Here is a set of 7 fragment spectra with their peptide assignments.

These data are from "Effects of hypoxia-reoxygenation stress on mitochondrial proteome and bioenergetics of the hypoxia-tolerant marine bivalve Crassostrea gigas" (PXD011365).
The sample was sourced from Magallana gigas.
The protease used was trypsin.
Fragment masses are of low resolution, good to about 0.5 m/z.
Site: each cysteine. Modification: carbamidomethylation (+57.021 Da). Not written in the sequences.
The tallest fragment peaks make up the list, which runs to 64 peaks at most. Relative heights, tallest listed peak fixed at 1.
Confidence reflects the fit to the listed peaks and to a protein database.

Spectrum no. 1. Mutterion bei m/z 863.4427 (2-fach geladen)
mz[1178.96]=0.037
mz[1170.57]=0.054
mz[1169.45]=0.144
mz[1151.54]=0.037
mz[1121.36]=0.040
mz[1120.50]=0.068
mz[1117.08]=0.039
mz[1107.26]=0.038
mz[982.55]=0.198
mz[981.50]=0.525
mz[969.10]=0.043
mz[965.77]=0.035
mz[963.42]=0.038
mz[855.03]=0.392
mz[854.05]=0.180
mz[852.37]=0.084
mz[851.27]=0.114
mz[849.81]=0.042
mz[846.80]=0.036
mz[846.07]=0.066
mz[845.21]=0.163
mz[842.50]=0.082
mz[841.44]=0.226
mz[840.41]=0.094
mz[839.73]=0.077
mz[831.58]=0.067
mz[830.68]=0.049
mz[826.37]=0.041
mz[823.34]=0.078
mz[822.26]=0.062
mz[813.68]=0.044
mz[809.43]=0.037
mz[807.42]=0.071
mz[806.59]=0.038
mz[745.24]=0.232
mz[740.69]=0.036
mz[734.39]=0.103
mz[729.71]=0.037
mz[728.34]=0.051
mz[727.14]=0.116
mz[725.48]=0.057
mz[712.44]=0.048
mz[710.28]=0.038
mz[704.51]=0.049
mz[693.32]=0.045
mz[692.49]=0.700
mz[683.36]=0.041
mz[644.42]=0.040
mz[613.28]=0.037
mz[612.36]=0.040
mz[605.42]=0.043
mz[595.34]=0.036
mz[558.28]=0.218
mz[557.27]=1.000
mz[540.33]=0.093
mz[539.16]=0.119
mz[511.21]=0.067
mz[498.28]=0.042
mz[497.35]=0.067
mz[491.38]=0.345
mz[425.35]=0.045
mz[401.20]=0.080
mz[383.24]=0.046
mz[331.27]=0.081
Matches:
* NIDSVTDLPVDPERR, probability 90%
Fragment annotation: 331.27 -> y2, 491.38 -> y8(2+), 511.21 -> b5-H2O, 539.16 -> y4-H2O, 557.27 -> y4, 558.28 -> y4 M+1, 612.36 -> b6-H2O, 692.49 -> y12(2+), 727.14 -> b7-H2O, 745.24 -> b7, 840.41 -> b8-H2O, 841.44 -> b8-NH3, 842.50 -> b8-NH3 M+1, 851.27 -> y7-NH3, 963.42 -> y8-H2O, 981.50 -> y8, 982.55 -> y8 M+1, 1151.54 -> b11-H2O, 1169.45 -> b11, 1170.57 -> b11 M+1

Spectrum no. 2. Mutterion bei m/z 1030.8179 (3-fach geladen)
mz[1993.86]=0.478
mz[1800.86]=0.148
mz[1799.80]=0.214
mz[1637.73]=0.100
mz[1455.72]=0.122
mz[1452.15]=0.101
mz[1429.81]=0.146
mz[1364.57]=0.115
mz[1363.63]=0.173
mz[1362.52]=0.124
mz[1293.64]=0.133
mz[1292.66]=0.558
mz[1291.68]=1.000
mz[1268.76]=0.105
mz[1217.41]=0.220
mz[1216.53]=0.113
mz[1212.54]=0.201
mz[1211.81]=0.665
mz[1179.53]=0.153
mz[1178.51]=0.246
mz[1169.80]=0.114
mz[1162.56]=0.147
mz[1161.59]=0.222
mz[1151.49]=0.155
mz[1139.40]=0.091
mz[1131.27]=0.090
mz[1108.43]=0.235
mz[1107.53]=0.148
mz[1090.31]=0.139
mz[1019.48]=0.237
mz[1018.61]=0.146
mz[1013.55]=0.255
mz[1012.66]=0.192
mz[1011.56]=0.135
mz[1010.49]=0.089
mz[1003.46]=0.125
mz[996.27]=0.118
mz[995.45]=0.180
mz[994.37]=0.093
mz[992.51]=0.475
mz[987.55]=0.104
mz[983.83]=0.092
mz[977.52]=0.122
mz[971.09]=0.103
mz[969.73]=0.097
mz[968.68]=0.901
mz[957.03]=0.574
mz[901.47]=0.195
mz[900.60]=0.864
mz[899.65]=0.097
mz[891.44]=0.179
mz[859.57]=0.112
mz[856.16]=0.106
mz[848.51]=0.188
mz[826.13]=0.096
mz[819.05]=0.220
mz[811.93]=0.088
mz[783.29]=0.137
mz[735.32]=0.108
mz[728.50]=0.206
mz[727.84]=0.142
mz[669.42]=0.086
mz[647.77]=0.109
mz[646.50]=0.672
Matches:
* YYLDNPNNLASDQQYPCGEISTTVISK, probability 90%
Fragment annotation: 646.50 -> y12(2+), 669.42 -> b5, 727.84 -> y13(2+), 735.32 -> y7, 819.05 -> b14(2+), 848.51 -> y8, 856.16 -> y15(2+), 891.44 -> b15-H2O(2+), 900.60 -> b15(2+), 957.03 -> y17(2+), 977.52 -> y9, 992.51 -> y18(2+), 994.37 -> b8, 1107.53 -> b9, 1161.59 -> b10-NH3, 1162.56 -> b10-NH3 M+1, 1169.80 -> b20-H2O(2+), 1178.51 -> b10 or b20(2+), 1211.81 -> y22(2+), 1268.76 -> y23(2+), 1291.68 -> y12, 1292.66 -> y12 M+1, 1362.52 -> b12-H2O, 1363.63 -> b12-NH3 or b24-H2O(2+), 1799.80 -> b15, 1800.86 -> b15 M+1

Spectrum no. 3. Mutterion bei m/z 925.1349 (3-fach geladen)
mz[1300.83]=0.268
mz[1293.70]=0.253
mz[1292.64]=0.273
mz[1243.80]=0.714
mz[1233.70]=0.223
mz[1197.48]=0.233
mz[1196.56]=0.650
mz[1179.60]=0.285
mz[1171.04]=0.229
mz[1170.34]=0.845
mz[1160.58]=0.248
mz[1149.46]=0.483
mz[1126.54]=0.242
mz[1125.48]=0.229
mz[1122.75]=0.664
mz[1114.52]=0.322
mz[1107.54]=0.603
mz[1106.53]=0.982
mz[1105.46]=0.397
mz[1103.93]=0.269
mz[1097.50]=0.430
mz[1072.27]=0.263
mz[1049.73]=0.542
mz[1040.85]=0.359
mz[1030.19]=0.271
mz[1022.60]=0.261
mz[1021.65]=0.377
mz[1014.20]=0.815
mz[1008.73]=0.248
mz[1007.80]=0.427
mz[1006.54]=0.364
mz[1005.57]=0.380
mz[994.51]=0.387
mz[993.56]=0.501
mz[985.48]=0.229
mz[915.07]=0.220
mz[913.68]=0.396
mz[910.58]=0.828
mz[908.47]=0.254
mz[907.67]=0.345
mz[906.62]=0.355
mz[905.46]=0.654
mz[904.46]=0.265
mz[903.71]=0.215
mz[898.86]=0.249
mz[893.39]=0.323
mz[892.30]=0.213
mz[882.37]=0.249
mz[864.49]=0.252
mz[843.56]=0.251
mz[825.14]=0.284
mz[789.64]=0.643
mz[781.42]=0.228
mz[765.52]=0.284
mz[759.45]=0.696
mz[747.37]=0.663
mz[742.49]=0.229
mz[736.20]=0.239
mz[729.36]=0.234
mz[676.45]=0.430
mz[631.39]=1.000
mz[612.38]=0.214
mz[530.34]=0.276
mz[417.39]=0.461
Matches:
* FTDQALAYTNAPAFLQVYQTIQNR, probability 99%
Fragment annotation: 417.39 -> y3, 530.34 -> y4, 631.39 -> y5, 676.45 -> b6, 729.36 -> b7-H2O, 742.49 -> y6-NH3, 747.37 -> b7, 759.45 -> y6, 789.64 -> y13(2+), 825.14 -> y14(2+), 882.37 -> y15(2+) or a8, 904.46 -> y7-H2O, 910.58 -> b8, 1014.20 -> y17(2+), 1021.65 -> y8, 1022.60 -> y8 M+1, 1049.73 -> y18(2+), 1072.27 -> b19(2+), 1106.53 -> y19(2+), 1122.75 -> b20(2+), 1125.48 -> b10, 1149.46 -> y9, 1170.34 -> b21-H2O(2+), 1196.56 -> b11, 1197.48 -> b11 M+1

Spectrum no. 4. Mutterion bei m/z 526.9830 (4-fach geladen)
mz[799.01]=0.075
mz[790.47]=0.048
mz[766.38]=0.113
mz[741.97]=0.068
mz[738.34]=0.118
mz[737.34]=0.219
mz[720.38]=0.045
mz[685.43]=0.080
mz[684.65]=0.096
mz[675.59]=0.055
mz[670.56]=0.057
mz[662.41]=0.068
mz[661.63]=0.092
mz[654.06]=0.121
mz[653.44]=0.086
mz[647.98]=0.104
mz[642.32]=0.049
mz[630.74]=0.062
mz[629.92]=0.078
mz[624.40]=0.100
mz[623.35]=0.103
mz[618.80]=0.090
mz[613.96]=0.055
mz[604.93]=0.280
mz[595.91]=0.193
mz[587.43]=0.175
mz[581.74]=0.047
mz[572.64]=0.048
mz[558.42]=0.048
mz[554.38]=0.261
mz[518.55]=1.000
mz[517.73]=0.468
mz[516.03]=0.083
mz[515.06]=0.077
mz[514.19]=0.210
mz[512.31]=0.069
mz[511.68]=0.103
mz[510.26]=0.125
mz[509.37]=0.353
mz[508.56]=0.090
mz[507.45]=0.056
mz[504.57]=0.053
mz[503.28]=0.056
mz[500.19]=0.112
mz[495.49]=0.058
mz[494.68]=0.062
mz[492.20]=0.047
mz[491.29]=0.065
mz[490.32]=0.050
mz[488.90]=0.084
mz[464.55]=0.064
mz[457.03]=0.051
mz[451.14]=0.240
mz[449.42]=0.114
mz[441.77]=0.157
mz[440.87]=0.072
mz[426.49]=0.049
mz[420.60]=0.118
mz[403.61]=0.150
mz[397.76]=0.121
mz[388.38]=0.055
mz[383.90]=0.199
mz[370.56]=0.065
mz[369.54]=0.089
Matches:
* YAHSHGIPDETCNNYQAK, probability 99%
Fragment annotation: 383.90 -> b7(2+), 491.29 -> y4-H2O, 509.37 -> y4, 510.26 -> y4 M+1, 554.38 -> b10(2+), 595.91 -> b11-H2O(2+), 604.93 -> b11(2+), 623.35 -> y5, 720.38 -> y6-NH3, 737.34 -> y6, 738.34 -> y6 M+1, 766.38 -> b7

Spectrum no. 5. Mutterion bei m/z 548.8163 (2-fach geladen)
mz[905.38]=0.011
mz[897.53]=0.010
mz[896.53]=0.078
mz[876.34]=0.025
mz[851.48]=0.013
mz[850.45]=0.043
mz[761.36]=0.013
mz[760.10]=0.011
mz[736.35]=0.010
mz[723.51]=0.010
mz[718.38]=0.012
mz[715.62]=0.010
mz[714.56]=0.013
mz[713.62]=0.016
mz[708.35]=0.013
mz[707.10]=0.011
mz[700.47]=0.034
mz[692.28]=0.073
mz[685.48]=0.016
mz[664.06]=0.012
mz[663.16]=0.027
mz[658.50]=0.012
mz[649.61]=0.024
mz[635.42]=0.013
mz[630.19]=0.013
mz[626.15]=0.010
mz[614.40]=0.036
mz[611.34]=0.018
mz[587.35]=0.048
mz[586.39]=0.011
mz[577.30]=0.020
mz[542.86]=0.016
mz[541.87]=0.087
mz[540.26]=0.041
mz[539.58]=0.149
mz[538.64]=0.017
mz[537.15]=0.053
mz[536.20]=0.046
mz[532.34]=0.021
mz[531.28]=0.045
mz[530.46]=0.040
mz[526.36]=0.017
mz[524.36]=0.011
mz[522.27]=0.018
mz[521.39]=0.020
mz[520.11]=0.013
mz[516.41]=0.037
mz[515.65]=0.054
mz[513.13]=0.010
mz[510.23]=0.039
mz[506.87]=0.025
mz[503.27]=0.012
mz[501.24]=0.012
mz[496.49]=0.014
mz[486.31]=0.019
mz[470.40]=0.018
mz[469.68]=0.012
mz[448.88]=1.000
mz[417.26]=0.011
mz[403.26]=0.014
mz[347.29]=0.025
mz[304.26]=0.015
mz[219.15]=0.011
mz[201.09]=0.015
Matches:
* AEPVLTPLEK, probability 99%
Fragment annotation: 448.88 -> y8(2+), 510.23 -> b5, 539.58 -> parent-H2O(2+), 587.35 -> y5, 700.47 -> y6, 896.53 -> y8, 897.53 -> y8 M+1

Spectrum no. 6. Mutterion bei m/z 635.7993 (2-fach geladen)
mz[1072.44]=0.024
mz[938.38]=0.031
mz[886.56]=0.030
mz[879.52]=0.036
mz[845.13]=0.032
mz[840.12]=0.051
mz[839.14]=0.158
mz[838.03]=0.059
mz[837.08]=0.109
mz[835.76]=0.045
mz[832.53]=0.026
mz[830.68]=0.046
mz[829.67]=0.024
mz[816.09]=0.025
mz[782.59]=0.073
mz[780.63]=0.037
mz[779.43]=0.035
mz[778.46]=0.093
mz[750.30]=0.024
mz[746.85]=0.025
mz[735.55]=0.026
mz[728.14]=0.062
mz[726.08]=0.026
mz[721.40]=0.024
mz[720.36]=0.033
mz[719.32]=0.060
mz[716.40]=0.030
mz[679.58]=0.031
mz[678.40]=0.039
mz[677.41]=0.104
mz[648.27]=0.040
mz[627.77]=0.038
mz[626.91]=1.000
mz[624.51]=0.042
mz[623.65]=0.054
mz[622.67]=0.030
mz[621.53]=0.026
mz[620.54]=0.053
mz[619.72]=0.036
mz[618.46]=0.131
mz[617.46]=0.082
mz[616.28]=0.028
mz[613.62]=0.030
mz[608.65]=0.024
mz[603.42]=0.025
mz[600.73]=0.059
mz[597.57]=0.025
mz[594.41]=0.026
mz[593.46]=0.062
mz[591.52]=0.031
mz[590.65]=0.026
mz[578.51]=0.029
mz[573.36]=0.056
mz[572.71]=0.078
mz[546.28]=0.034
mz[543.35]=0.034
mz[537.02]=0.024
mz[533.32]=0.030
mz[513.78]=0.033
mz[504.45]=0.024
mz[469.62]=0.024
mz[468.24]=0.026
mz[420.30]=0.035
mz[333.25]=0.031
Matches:
* QGFCTGSLCLK, probability 99%
Fragment annotation: 333.25 -> b3, 420.30 -> y3, 533.32 -> y4, 626.91 -> parent-H2O(2+), 677.41 -> y6, 678.40 -> y6 M+1, 778.46 -> y7, 779.43 -> y7 M+1, 938.38 -> y8

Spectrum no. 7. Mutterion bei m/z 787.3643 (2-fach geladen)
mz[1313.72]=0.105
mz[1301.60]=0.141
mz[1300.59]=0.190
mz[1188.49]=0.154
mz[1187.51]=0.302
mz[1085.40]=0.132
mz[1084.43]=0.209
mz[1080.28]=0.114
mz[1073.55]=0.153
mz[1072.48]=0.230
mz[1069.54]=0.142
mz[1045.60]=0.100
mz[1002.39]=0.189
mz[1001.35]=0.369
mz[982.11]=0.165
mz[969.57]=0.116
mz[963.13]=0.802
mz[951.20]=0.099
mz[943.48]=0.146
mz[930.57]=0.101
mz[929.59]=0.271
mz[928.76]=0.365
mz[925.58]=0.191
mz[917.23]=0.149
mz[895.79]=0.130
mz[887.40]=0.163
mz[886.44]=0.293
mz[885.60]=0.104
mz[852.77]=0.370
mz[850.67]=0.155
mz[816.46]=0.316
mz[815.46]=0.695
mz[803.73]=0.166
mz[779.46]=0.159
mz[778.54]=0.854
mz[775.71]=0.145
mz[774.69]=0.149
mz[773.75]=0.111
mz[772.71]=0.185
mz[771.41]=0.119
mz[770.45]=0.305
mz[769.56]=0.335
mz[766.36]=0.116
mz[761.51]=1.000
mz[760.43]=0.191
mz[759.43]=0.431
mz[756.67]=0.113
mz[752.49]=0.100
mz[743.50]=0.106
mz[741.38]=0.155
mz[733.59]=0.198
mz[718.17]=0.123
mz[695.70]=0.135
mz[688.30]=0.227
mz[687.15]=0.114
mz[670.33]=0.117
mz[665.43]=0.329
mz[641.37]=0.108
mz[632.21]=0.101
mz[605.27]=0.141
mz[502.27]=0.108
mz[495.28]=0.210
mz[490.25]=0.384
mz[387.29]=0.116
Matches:
* CLLDADAPIDPMDK, probability 99%
Fragment annotation: 387.29 -> b3, 490.25 -> y4, 502.27 -> b4, 605.27 -> y5, 670.33 -> b6-H2O, 688.30 -> b6, 741.38 -> b7-H2O, 759.43 -> b7, 760.43 -> b7 M+1, 778.54 -> parent-H2O(2+), 815.46 -> y7, 816.46 -> y7 M+1, 886.44 -> y8, 887.40 -> y8 M+1, 969.57 -> b9, 1001.35 -> y9, 1002.39 -> y9 M+1, 1072.48 -> y10, 1073.55 -> y10 M+1, 1084.43 -> b10, 1085.40 -> b10 M+1, 1187.51 -> y11, 1188.49 -> y11 M+1, 1300.59 -> y12, 1301.60 -> y12 M+1